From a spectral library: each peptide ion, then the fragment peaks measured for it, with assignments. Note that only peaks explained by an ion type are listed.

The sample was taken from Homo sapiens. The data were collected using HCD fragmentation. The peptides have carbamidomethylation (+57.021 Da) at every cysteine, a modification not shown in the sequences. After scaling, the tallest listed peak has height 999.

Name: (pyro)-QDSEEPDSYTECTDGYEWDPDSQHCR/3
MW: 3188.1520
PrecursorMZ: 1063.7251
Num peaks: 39
136.08 116 imm(Y)
159.09 88 imm(W)
175.12 153 y_1
185.09 71 internal PD-CO
199.07 211 a_2
213.09 227 internal PD
217.08 233 internal SE
241.08 129 internal EE-H2O
259.09 90 internal EE
274.10 48 internal TDG
282.11 89 internal PDS-H2O
300.12 212 internal PDS
314.10 152 b_3
328.12 82 internal DPD
335.15 175 y_2
344.15 148 y_5^2
346.13 94 internal SEE
377.11 71 internal CTD
415.15 85 a_4
425.13 307 b_4-H2O
441.19 70 y_7-H2O^2
441.68 45 y_7-NH3^2
443.14 163 b_4
450.19 999 y_7^2
472.21 213 y_3
528.21 67 internal EWDP
554.17 72 b_5-H2O
592.23 76 y_9-NH3^2
600.27 77 y_4
670.27 75 y_5-NH3
687.30 351 y_5
802.33 231 y_6
899.38 922 y_7
1014.41 161 y_8
1069.39 72 y_17-H2O^2
1200.49 90 y_9
1329.53 86 y_10
1330.54 101 y_10 iso1
1549.62 120 y_12
Posterior probability: 0.99

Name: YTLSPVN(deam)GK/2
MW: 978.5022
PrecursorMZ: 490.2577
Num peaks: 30
129.10 295 y_1-H2O
130.09 142 y_1-NH3
136.08 999 imm(Y)
147.11 201 y_1
157.10 50 internal SP-CO
169.13 71 internal PV-CO
173.13 49 internal LS-CO
185.09 40 internal SP
186.12 53 y_2-H2O
187.14 78 internal TL-CO
197.13 75 internal PV
201.12 173 internal LS
204.13 174 y_2
215.14 54 internal TL
237.12 392 a_2
247.11 207 b_2-H2O
258.14 63 y_5^2
265.12 173 b_2
284.16 43 internal SPV
301.15 59 y_3-H2O
312.15 56 internal PVN(deam)
319.16 567 y_3
360.19 49 b_3-H2O
399.18 43 internal SPVN(deam)
515.28 423 y_5
584.30 59 y_6-H2O
602.31 247 y_6
697.39 51 y_7-H2O
715.40 192 y_7
816.44 79 y_8
Posterior probability: 0.99

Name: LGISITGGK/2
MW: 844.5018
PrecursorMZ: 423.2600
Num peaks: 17
129.10 141 y_1-H2O
143.12 176 a_2
147.11 35 y_1
171.11 208 b_2
204.14 80 y_2
240.14 29 internal GIS-H2O
258.15 48 internal GIS
261.16 199 y_3
284.20 42 b_3
344.20 38 y_4-H2O
353.22 39 b_4-H2O
362.21 433 y_4
475.29 155 y_5
562.32 999 y_6
675.41 294 y_7
714.42 40 y_8-H2O
732.43 986 y_8
Posterior probability: 0.99

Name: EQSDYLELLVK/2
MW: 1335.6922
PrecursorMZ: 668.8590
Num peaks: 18
129.10 96 y_1-H2O
130.09 129 y_1-NH3
136.08 151 imm(Y)
147.11 293 y_1
199.18 166 internal LL-CO
227.18 114 internal LL
240.10 999 b_2-H2O
246.18 230 y_2
258.11 159 b_2
327.13 165 b_3-H2O
442.16 232 b_4-H2O
472.35 146 y_4
601.40 450 y_5
714.48 623 y_6
718.31 205 b_6-H2O
877.54 249 y_7
992.57 219 y_8
1079.60 592 y_9
Posterior probability: 0.99